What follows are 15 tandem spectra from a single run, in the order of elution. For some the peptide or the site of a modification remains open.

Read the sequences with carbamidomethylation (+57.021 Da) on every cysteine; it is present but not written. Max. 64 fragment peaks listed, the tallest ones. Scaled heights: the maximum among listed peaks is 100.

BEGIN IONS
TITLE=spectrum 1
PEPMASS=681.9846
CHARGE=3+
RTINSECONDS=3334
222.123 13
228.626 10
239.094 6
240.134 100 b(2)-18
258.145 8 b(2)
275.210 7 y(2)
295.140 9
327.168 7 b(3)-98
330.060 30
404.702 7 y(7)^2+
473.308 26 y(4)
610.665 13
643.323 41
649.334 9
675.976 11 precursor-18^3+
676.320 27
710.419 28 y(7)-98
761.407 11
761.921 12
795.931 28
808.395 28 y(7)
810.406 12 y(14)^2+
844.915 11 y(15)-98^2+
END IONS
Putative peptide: EKS(ph)PQTVEEKPAS(ph)PTKK - 0.85; none of these - 0.15
Molecular formula: C81H140N22O35P2
Intensity explained: 54%
Backbone bonds with an ion: 5 of 16
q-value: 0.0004
Protein: Muscle M-line assembly protein unc-89 (unc-89, O01761)
Measured neutral mass: 2042.932 Da
Order not shown by the fragments: E1-K2, P4-K10, P11-S13, P14-T15

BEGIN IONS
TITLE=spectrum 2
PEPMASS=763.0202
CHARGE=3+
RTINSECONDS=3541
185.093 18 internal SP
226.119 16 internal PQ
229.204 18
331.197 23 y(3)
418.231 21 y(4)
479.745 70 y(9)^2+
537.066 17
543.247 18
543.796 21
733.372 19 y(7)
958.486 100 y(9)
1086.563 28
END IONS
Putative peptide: KRTESEAS(ph)GTTTPQSEVSPSK - 0.15; KRTES(ph)EASGTTTPQSEVSPSK - 0.15; KRTESEASGTTT(ph)PQSEVSPSK - 0.10; KRTESEASGT(ph)TTPQSEVSPSK - 0.10; none of these - 0.50
Measured neutral mass: 2286.039 Da

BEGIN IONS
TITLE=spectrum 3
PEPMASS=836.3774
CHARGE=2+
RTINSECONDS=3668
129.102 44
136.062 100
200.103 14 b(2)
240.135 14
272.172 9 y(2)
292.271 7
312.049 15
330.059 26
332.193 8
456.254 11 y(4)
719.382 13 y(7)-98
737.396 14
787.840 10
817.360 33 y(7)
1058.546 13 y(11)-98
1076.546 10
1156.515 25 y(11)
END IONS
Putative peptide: AQSAASPGGQPPS(ph)PSPR - 0.80; AQSAASPGGQPPSPS(ph)PR - 0.10
Protein: cGMP-dependent protein kinase egl-4 (egl-4, O76360)
Measured neutral mass: 1670.740 Da

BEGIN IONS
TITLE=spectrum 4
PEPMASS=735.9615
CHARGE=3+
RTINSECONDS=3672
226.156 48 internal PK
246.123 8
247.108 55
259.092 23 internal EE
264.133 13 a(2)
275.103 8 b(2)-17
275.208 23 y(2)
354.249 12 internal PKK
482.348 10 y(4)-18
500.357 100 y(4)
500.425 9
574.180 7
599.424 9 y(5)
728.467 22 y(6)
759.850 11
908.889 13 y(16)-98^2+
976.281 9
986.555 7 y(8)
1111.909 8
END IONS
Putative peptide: QYDS(ph)DGDDDEEEEVPKKK - 0.90
Molecular formula: C87H133N22O43P
Intensity explained: 73%
Backbone bonds with an ion: 5 of 17
Protein: Nucleolin homolog 1 (nucl-1, O45181)
Measured neutral mass: 2204.863 Da
Order not shown by the fragments: Q1-E10, P15-K16

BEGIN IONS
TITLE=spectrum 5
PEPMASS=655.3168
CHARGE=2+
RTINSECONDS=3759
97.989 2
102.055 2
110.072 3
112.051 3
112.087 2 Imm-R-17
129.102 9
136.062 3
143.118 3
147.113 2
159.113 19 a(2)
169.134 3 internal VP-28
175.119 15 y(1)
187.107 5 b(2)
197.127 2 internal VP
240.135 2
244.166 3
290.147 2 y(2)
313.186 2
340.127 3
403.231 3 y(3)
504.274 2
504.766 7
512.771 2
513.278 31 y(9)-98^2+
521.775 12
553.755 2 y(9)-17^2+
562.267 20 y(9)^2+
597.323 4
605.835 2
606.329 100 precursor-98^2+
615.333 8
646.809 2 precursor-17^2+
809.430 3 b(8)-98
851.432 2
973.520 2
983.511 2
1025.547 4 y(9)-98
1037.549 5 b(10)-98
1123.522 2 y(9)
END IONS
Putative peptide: SVPVSRNS(ph)LDR - 0.55; SVPVS(ph)RNSLDR - 0.35
Protein: MIF4G domain-containing protein (ifg-1, A0A486WX07)
Measured neutral mass: 1308.619 Da

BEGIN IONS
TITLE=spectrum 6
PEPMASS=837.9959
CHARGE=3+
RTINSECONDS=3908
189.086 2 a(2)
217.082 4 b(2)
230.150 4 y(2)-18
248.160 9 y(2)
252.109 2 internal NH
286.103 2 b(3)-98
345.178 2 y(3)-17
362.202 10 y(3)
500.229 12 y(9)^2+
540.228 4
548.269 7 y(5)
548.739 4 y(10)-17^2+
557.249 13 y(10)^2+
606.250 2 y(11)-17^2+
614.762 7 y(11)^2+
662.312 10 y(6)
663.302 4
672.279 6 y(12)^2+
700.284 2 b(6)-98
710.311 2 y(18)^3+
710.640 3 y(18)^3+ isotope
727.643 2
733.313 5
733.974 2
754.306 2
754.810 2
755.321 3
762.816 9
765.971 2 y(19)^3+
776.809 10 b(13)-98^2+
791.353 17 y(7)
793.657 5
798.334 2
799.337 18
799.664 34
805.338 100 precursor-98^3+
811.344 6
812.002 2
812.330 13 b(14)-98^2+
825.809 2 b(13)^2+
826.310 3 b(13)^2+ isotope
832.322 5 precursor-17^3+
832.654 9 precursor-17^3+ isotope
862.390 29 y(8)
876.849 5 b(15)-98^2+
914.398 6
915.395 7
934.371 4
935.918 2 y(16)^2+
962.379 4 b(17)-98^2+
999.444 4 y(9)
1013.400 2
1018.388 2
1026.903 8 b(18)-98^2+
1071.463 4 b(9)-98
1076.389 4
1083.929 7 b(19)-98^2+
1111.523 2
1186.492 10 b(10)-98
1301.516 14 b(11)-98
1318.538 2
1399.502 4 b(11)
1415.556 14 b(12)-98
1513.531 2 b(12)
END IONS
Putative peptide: SES(ph)EERELEDDNHAENGENTK - 0.95
Molecular formula: C94H147N30O49P
Intensity explained: 74%
Backbone bonds with an ion: 13 of 20
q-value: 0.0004
Protein: Bromodomain adjacent to zinc finger domain protein 2 (baz-2, Q23590)
Measured neutral mass: 2510.966 Da
Order not shown by the fragments: S1-E2, R6-E9, G17-E18, T20-K21

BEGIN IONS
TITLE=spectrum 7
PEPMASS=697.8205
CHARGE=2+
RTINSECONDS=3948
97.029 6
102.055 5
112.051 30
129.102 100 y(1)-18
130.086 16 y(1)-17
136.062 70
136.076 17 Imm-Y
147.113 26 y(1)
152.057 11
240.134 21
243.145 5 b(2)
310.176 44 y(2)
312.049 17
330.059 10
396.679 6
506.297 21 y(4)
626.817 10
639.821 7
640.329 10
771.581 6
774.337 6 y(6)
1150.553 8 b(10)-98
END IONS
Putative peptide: KNNTYTS(ph)PVYK - 0.80; KNNTYT(ph)SPVYK - 0.10; KNNT(ph)YTSPVYK - 0.05
Protein: RRM domain-containing protein (rbm-12, Q9U304)
Measured neutral mass: 1393.626 Da

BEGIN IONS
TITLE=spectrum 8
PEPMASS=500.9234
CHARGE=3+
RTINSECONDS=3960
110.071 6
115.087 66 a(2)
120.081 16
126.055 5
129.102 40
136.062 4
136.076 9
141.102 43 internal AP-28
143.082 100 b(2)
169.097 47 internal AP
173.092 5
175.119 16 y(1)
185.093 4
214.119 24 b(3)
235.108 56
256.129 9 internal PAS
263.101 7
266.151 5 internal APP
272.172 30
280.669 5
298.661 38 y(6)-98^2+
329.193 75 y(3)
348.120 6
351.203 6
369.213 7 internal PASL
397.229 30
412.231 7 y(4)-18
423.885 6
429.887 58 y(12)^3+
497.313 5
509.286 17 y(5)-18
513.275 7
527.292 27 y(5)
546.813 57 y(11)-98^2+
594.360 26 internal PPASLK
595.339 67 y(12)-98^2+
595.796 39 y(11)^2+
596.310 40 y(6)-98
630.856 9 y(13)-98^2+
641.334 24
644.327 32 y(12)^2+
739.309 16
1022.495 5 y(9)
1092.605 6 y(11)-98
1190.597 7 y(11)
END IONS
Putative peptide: AAAPPASLKS(ph)PTPGR - 0.90; AAAPPASLKSPT(ph)PGR - 0.05
Molecular formula: C62H106N19O22P
Intensity explained: 74%
Backbone bonds with an ion: 7 of 14
Protein: Calponin-like protein OV9M (clik-1, Q23050)
Measured neutral mass: 1499.748 Da
Order not shown by the fragments: P5-A6, S7-S10, P11-T12, P13-G14

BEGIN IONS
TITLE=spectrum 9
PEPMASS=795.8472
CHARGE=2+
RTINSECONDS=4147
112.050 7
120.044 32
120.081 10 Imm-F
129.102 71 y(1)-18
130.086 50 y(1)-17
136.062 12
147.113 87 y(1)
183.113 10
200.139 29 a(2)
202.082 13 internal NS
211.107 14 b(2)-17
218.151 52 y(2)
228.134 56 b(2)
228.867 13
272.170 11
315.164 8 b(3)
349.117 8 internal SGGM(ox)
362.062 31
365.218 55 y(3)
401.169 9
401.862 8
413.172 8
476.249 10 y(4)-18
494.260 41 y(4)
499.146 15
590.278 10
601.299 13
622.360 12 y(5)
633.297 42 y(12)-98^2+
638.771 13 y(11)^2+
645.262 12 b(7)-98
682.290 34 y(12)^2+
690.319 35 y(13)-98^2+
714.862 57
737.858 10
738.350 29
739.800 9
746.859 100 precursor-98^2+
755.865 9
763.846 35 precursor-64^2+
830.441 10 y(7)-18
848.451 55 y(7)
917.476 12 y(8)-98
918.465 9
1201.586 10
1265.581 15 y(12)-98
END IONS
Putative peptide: INSGGM(ox)S(ph)PEKEFAK - 0.99
Molecular formula: C64H104N17O26PS
Intensity explained: 74%
Backbone bonds with an ion: 8 of 13
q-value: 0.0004
Protein: AO13 ankyrin (unc-44, Q17343)
Measured neutral mass: 1589.680 Da
Order not shown by the fragments: I1-N2, G4-S7, P8-E9

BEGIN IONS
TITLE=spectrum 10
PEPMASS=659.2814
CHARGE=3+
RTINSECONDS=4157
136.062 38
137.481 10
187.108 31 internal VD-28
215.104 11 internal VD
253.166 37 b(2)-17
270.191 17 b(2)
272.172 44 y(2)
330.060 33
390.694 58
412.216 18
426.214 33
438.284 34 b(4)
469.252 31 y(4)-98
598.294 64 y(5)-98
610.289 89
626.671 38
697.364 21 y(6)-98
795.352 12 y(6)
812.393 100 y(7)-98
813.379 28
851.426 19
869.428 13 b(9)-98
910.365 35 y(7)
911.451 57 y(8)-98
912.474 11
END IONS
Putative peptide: IRPAS(ph)SM(ox)GAVDVES(ph)QPR - 0.50; IRPASS(ph)M(ox)GAVDVES(ph)QPR - 0.50
Protein: Major facilitator superfamily (MFS) profile domain-containing protein (mct-6, O17328)
Measured neutral mass: 1974.822 Da

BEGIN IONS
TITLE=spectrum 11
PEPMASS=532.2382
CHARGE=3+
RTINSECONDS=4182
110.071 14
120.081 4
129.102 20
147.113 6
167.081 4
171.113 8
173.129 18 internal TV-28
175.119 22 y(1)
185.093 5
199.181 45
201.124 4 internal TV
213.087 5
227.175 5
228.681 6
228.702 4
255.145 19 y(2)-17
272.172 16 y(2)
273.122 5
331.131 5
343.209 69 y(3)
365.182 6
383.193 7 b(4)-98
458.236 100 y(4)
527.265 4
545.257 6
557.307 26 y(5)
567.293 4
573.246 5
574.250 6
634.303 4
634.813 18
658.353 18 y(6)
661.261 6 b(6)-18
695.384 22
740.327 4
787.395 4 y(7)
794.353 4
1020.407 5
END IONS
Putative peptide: T(ph)PTTPTEETVDAPR - 0.55; TPTT(ph)PTEETVDAPR - 0.30; TPT(ph)TPTEETVDAPR - 0.15
Measured neutral mass: 1593.693 Da

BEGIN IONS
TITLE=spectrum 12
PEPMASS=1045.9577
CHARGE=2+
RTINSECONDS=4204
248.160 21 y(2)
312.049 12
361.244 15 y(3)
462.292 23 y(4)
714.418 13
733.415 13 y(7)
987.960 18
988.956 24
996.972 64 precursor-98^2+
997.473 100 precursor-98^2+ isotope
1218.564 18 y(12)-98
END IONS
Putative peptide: TSSGSLNKGDS(ph)EDGDVTLTK - 0.45; TS(ph)SGSLNKGDSEDGDVTLTK - 0.15; TSS(ph)GSLNKGDSEDGDVTLTK - 0.10; TSSGS(ph)LNKGDSEDGDVTLTK - 0.10; none of these - 0.20
Protein: Calcium-dependent secretion activator (unc-31, Q23658)
Measured neutral mass: 2089.901 Da

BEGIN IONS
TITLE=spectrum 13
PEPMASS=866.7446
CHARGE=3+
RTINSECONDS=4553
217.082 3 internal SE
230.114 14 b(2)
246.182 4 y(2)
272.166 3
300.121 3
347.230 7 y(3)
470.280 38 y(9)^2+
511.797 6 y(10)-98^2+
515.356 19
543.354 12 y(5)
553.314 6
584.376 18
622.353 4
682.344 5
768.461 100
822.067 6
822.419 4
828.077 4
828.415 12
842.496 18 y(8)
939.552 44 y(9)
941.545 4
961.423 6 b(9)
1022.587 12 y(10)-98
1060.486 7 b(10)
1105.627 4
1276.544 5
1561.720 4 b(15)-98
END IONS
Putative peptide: TQQSDKDASVSETTT(ph)PPTTPVTVK - 0.70; TQQSDKDASVSET(ph)TTPPTTPVTVK - 0.10; TQQSDKDASVS(ph)ETTTPPTTPVTVK - 0.05; none of these - 0.15
Protein: GSKIP domain-containing protein (lelo-1, Q22757)
Measured neutral mass: 2597.212 Da

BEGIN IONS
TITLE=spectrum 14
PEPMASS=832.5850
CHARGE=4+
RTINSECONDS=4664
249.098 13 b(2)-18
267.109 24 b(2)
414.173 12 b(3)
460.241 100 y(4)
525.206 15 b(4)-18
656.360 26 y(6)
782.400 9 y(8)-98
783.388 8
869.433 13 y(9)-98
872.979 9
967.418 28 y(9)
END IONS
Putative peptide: EHFEPEDDHS(ph)HVVGSQEYSASGS(ph)PVPSEK - 0.20; EHFEPEDDHSHVVGS(ph)QEYSASGS(ph)PVPSEK - 0.15; EHFEPEDDHSHVVGSQEY(ph)SASGS(ph)PVPSEK - 0.15; EHFEPEDDHSHVVGSQEYS(ph)ASGS(ph)PVPSEK - 0.10; none of these - 0.40
Measured neutral mass: 3326.311 Da

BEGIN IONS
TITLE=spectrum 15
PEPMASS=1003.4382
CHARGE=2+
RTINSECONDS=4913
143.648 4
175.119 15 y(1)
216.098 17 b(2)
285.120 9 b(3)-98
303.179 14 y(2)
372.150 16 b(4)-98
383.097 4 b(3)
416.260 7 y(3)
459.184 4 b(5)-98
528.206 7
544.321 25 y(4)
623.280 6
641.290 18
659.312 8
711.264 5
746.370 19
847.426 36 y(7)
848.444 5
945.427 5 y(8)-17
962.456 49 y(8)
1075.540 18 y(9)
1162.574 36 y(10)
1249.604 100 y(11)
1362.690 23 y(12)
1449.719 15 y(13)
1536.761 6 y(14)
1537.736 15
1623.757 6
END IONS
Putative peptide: TNS(ph)SSSISSIDTSDQIQR - 0.90; TNSS(ph)SSISSIDTSDQIQR - 0.05
Molecular formula: C75H129N24O38P
Intensity explained: 81%
Backbone bonds with an ion: 14 of 17
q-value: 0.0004
Protein: Zygote defective protein 9 (zyg-9, G5EEM5)
Measured neutral mass: 2004.862 Da
Order not shown by the fragments: T1-N2, T12-D14

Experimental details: The analysed material came from Caenorhabditis elegans. The study asks how C. elegans encodes a learned salt concentration, and seeks neuronal targets of the kinase PKC-1. Neuron-specific proteins were biotinylated by pan-neuronal TurboID and enriched with streptavidin. Total and phosphopeptide profiles were then compared between pkc-1 loss-of-function mutants and worms expressing gain-of-function pkc-1 pan-neuronally, in triplicate. Recorded for this sample: material: whole animals, neuronal proteins labelled by TurboID; genotype: pkc-1(nj3) loss of function; pan-neuronal TurboID; time: young adult; extract: streptavidin-enriched proteins, phosphopeptides. Proteolysis: trypsin. Measured on Q Exactive HF (HCD).